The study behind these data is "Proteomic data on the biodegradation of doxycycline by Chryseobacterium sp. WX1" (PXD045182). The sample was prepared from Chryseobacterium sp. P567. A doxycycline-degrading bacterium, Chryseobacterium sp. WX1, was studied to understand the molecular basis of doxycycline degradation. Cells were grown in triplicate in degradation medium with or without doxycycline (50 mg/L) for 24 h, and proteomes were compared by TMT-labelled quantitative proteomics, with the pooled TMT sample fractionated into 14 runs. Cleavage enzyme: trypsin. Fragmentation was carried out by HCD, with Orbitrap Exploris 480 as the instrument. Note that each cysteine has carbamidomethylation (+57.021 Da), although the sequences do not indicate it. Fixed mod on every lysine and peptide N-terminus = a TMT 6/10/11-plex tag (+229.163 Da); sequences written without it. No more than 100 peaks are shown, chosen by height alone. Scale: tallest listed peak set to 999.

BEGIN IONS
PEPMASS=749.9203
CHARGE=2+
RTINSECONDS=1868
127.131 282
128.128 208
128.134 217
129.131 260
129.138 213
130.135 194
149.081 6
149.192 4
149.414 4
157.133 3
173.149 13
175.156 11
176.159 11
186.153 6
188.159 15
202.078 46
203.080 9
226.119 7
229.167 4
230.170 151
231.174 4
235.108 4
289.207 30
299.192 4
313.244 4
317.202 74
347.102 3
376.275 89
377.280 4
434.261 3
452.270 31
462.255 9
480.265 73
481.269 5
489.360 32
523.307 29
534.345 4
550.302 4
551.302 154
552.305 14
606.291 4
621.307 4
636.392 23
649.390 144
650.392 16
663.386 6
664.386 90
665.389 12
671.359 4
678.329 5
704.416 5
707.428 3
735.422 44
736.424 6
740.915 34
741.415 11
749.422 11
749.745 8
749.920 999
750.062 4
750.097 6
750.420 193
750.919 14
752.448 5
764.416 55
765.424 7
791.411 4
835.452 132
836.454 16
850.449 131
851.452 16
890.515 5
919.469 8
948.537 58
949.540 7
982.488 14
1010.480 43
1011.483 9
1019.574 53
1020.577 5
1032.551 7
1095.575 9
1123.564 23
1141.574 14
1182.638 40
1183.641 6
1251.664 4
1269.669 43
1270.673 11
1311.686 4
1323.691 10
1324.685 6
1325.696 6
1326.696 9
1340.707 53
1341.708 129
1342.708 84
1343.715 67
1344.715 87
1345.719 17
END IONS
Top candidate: SYAIADCLK
Assignment confidence: 99%
Modified residues: only the fixed ones | Molecular formula: C61[13C]8H113N13[15N]2O19S | Matched intensity: 85% | Backbone bonds with an ion: 8 of 8 | Cleavage: one end was not made by the enzyme | Stretches of unproven order: none
Annotation:
  749.920 parent(2+)
  127.131 reporter ion
  129.131 reporter ion
  128.134 reporter ion
  129.138 reporter ion
  128.128 reporter ion
  130.135 reporter ion
  750.420 parent(2+) M+1
  551.302 b3
  230.170 cleaved tag
  649.390 y3
  835.452 y5
  850.449 b6
  664.386 b4
  376.275 y1
  317.202 b1
  480.265 b2
  948.537 y6
  764.416 y4
  1019.574 y7
  735.422 b5
  1010.480 b7
  1182.638 y8
  740.915 parent-18(2+)
  489.360 y2
  452.270 a2
  289.207 a1
  523.307 a3
  636.392 a4
  1123.564 b8
  650.392 y3 M+1
  836.454 y5 M+1
  851.452 b6 M+1
  750.919 parent(2+) M+2
  982.488 a7
  552.305 b3 M+1
  665.389 b4 M+1
  741.415 parent-18(2+) M+1
  462.255 b2-18
  1095.575 a8
  1011.483 b7 M+1
  949.540 y6 M+1
  765.424 y4 M+1
  1183.641 y8 M+1
  736.424 b5 M+1
  1020.577 y7 M+1
  481.269 b2 M+1
  231.174 cleaved tag M+1
  235.108 internal YA
  377.280 y1 M+1
  347.102 internal ADC
  707.428 a5